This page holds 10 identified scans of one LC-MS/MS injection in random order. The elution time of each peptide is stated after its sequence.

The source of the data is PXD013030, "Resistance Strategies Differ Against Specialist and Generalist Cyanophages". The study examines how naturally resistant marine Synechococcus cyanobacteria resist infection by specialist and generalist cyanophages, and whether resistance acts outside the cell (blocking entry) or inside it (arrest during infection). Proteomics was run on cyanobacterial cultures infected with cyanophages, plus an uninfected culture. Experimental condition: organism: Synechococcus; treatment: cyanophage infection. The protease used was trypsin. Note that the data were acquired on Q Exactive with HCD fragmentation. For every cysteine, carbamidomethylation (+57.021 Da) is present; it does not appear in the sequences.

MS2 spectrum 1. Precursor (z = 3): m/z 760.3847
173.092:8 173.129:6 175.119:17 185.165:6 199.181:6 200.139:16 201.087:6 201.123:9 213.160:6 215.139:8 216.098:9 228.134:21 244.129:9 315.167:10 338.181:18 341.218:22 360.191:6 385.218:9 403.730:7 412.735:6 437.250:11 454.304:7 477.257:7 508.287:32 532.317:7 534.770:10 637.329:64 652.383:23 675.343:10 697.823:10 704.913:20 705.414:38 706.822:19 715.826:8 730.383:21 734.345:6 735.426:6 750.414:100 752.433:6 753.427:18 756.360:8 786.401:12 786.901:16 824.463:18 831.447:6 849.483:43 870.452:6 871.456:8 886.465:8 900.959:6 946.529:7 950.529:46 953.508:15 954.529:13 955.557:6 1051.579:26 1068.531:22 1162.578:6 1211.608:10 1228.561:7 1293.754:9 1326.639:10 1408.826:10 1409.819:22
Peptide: LRDPGLTAEDCTTVLEAVYR 99%
Assigned peaks:
173.092 int(TA)
173.129 int(TV-CO)
175.119 y1
185.165 int(VL-CO)
201.087 int(AE)
201.123 int(TV)
213.160 int(VL)
215.139 int(LT)
338.181 y2
385.218 b3
403.730 b8-H2O 2+
412.735 b8 2+
437.250 y3
477.257 b9 2+
508.287 y4
534.770 b10 2+
637.329 y5
652.383 b6
706.822 b13-H2O 2+
715.826 b13 2+
750.414 y6
753.427 b7
756.360 b14-H2O 2+
824.463 b8
849.483 y7
950.529 y8
953.508 b9
1051.579 y9
1068.531 b10
1211.608 y10
1228.561 b11
1326.639 y11
tR = 172.5 min

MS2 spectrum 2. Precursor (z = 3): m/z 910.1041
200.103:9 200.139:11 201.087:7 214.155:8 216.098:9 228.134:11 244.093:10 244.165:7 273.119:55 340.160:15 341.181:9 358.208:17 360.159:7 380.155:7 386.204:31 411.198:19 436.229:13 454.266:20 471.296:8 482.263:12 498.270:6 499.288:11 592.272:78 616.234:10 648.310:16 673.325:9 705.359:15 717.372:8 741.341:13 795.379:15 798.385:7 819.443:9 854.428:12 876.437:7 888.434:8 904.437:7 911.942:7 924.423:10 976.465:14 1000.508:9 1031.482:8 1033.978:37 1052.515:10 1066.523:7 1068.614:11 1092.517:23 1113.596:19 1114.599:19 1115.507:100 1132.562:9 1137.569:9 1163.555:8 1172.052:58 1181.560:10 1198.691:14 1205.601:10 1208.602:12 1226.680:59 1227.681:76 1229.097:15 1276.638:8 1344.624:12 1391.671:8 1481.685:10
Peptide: TGNLLYDEDLLHYEKEFPDNFR 99%
Assigned peaks:
200.139 int(NL-CO)
228.134 int(NL)
273.119 b3
358.208 a4
360.159 int(FPD)
386.204 b4
436.229 y3
471.296 a5
482.263 b5-NH3
499.288 b5
648.310 y5
741.341 y11 2+
795.379 y6
854.428 y13 2+
911.942 y14 2+
924.423 y7
976.465 y15 2+
1033.978 y16 2+
1052.515 y8
1115.507 y17 2+
1163.555 y9-H2O
1172.052 y18 2+
1181.560 y9
1344.624 y10
1481.685 y11
tR = 193.1 min

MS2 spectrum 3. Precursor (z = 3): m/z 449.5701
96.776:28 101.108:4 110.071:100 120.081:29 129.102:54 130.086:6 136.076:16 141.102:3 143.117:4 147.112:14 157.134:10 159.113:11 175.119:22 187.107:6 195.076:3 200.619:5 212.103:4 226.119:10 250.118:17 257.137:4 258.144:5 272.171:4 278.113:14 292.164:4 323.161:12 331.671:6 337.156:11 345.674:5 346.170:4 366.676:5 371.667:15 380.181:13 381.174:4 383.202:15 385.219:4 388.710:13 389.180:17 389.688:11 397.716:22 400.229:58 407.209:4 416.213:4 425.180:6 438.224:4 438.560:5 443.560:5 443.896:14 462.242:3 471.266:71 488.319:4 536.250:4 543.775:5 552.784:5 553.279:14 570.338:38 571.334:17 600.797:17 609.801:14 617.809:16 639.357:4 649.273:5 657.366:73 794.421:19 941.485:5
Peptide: KNYFHSVAPQR 99%
Assigned peaks:
101.108 a1
110.071 Imm-H
120.081 Imm-F
136.076 Imm-Y
159.113 int(SV-CO)
175.119 y1
187.107 int(SV)
200.619 y3 2+
226.119 b2-NH3
250.118 int(NY-CO)
258.144 int(SVA)
278.113 int(NY)
337.156 b5-NH3 2+
345.674 b5 2+
380.181 b6-H2O 2+
383.202 y3-NH3
388.710 y7-H2O 2+
389.180 b3-NH3
397.716 y7 2+
400.229 y3
425.180 int(NYF)
443.560 p-H2O 3+
443.896 p-NH3 3+
462.242 y8-H2O 2+
471.266 y4
536.250 b4-NH3
543.775 y9-H2O 2+
552.784 y9 2+
553.279 b4
570.338 y5
600.797 y10-H2O 2+
609.801 y10 2+
639.357 y6-H2O
657.366 y6
794.421 y7
941.485 y8
tR = 69.6 min

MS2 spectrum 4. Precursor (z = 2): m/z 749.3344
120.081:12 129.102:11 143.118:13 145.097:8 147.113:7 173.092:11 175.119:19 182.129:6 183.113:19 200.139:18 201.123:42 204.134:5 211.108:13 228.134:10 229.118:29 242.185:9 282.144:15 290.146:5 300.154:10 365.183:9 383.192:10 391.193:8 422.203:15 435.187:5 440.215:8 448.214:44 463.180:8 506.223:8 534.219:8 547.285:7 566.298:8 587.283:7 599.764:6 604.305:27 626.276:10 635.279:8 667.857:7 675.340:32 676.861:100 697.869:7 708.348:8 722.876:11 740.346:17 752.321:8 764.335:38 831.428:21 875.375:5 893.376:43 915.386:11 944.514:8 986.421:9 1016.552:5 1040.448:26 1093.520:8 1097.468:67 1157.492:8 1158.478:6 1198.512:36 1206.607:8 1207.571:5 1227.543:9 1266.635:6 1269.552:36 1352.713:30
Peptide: EVATGFECGVGTDR 99%
Assigned peaks:
120.081 Imm-F
145.097 int(AT-CO)
173.092 int(AT)
175.119 y1
201.123 a2
211.108 b2-H2O
229.118 b2
282.144 b3-H2O
290.146 y2
300.154 b3
383.192 b4-H2O
391.193 y3
435.187 int(TGFE)
440.215 b5-H2O
448.214 y4
547.285 y5
587.283 b6-H2O
599.764 y11 2+
604.305 y6
626.276 y12-H2O 2+
635.279 y12 2+
764.335 y7
875.375 y8-H2O
893.376 y8
1040.448 y9
1097.468 y10
1198.512 y11
1269.552 y12
Likely interfering peptide: QVLGNAYVM(+15.99)DSER, charge 2, m/z 749.35; its peaks: b2 228.134, y4 506.223, y6 752.321, y7 915.386, y8 986.421, y10 1157.492
tR = 106.6 min

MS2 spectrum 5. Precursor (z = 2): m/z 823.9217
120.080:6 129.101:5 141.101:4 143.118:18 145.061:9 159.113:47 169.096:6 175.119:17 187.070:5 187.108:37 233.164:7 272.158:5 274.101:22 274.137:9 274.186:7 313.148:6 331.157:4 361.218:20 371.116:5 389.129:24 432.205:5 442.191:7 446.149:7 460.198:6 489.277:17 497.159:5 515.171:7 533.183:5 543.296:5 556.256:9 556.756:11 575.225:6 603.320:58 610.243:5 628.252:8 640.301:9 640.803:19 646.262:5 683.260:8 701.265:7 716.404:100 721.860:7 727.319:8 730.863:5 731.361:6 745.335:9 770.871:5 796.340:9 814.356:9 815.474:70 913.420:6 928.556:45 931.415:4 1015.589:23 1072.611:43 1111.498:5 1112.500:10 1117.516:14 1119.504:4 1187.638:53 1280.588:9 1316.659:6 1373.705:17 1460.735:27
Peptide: SVSGEDGSLVLNQSVR 99%
Assigned peaks:
145.061 int(SG)
159.113 a2
169.096 b2-H2O
175.119 y1
187.070 int(GE)
187.108 b2
274.101 int(SGE)
274.137 b3
274.186 y2
313.148 b4-H2O
331.157 b4
361.218 y3
389.129 int(SGED)
432.205 a5
442.191 b5-H2O
460.198 b5
489.277 y4
575.225 b6
603.320 y5
701.265 b8-H2O
716.404 y6
721.860 y14-H2O 2+
730.863 y14 2+
731.361 y14 2+ 13C
814.356 b9-H2O
815.474 y7
913.420 b10-H2O
928.556 y8
1015.589 y9
1072.611 y10
1187.638 y11
1373.705 y13
1460.735 y14
tR = 123.5 min

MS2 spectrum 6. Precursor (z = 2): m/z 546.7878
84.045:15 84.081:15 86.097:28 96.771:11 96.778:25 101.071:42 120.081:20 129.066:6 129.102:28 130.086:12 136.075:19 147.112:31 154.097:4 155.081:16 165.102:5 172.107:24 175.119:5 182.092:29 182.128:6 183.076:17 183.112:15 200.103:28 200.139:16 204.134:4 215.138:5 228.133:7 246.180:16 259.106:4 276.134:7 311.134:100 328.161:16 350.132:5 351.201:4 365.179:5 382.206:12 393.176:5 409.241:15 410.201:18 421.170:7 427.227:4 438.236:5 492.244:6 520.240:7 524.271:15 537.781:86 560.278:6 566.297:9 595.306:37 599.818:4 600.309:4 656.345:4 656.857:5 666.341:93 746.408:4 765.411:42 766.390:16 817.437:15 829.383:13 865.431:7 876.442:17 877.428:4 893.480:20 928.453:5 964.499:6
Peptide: QAQVAADYVK 99%
Assigned peaks:
84.045 Imm-Q-NH3
84.081 Imm-K-NH3
101.071 a1
129.102 y1-H2O
130.086 y1-NH3
136.075 Imm-Y
147.112 y1
172.107 a2
182.092 b2-H2O
183.076 b2-NH3
200.103 b2
200.139 int(QV-CO)
228.133 int(QV)
246.180 y2
311.134 b3-NH3
328.161 b3
350.132 int(ADY)
409.241 y3
410.201 b4-NH3
421.170 int(AADY)
427.227 b4
438.236 y8-H2O 2+
524.271 y4
537.781 p-H2O 2+
595.306 y5
666.341 y6
765.411 y7
829.383 b8-H2O
876.442 y8-NH3
893.480 y8
928.453 b9-H2O
964.499 y9
tR = 79.4 min

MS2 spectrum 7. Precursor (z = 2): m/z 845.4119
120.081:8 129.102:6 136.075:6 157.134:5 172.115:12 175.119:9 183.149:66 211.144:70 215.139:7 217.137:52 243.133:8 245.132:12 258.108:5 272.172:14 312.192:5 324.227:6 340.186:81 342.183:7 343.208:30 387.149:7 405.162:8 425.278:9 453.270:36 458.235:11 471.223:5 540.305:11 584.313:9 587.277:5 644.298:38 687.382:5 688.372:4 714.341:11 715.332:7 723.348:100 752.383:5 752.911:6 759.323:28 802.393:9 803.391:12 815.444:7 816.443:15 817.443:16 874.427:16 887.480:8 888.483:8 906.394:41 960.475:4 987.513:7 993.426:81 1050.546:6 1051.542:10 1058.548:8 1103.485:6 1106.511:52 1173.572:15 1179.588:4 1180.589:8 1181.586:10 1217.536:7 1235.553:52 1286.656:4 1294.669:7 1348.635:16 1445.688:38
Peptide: MIPLELSFDGEDAPR 99%
Assigned peaks:
120.081 Imm-F
175.119 y1
183.149 int(IP-CO)
211.144 int(IP)
215.139 int(LE-CO)
217.137 a2
243.133 int(LE)
245.132 b2
272.172 y2
324.227 int(IPL)
340.186 int(PLE)
342.183 b3
343.208 y3
453.270 int(IPLE)
458.235 y4
540.305 int(PLELS)
584.313 b5
587.277 y5
644.298 y6
714.341 y13-H2O 2+
723.348 y13 2+
759.323 y7
906.394 y8
993.426 y9
1106.511 y10
1217.536 y11-H2O
1235.553 y11
1348.635 y12
1445.688 y13
tR = 189.4 min

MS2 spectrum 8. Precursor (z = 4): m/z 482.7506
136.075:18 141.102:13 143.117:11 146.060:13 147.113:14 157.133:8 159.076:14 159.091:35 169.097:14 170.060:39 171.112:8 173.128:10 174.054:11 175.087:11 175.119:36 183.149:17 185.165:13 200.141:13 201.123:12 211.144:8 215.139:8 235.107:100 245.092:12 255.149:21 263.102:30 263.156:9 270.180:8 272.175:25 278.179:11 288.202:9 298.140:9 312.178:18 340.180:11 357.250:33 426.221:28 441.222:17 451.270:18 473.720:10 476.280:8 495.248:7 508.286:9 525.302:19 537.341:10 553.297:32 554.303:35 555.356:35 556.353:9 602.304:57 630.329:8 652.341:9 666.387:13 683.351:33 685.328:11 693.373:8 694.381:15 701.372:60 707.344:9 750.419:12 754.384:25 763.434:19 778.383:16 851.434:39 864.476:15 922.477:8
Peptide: WLSTNHGPIAPAELEHR 99%
Assigned peaks:
159.091 Imm-W
175.119 y1
272.175 a2
298.140 int(PAE)
312.178 y2
426.221 y7 2+
441.222 y3
495.248 b9-NH3 2+
554.303 y4
602.304 b5
683.351 y5
754.384 y6
851.434 y7
922.477 y8
tR = 125.6 min

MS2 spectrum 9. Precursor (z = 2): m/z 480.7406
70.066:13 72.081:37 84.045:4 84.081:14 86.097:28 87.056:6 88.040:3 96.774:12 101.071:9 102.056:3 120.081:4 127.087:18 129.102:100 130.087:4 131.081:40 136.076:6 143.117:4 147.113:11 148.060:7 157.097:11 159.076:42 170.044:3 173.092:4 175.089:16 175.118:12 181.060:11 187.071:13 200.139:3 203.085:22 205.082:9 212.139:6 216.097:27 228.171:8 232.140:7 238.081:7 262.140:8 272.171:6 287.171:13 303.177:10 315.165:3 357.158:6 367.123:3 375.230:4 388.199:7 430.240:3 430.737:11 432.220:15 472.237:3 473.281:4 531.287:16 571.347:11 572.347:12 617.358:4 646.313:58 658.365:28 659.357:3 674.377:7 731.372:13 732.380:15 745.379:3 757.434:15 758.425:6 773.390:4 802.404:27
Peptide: SAGVDVEAGR 99%
Assigned peaks:
72.081 Imm-V
84.045 Imm-E-H2O
88.040 Imm-D
102.056 Imm-E
131.081 a2
159.076 b2
175.118 y1
216.097 b3
232.140 y2
287.171 a4
303.177 y3
315.165 b4
432.220 y4
531.287 y5
646.313 y6
745.379 y7
802.404 y8
tR = 60.3 min

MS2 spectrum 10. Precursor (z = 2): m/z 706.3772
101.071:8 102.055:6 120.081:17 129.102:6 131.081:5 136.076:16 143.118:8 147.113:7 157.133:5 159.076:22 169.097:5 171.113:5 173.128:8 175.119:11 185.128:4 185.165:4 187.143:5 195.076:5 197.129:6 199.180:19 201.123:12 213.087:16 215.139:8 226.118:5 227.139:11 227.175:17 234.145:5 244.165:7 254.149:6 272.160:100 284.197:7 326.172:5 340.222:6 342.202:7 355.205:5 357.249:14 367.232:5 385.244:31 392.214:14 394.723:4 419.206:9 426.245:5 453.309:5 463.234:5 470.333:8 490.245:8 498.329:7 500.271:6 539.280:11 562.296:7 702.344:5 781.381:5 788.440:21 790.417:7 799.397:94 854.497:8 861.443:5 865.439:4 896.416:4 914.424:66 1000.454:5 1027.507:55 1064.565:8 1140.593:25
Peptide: TGLLLDPYFSASK 99%
Assigned peaks:
120.081 Imm-F
129.102 y1-H2O
131.081 a2
136.076 Imm-Y
143.118 int(GL-CO)
147.113 y1
159.076 b2
171.113 int(GL)
199.180 int(LL-CO)
213.087 int(DP)
227.175 int(LL)
234.145 y2
244.165 a3
254.149 b3-H2O
272.160 b3
284.197 int(GLL)
326.172 int(LDP)
342.202 int(LLD)
357.249 a4
367.232 b4-H2O
385.244 b4
392.214 y4
470.333 a5
498.329 b5
539.280 y5
702.344 y6
781.381 y7-H2O
799.397 y7
896.416 y8-H2O
914.424 y8
1027.507 y9
1140.593 y10
tR = 182.6 min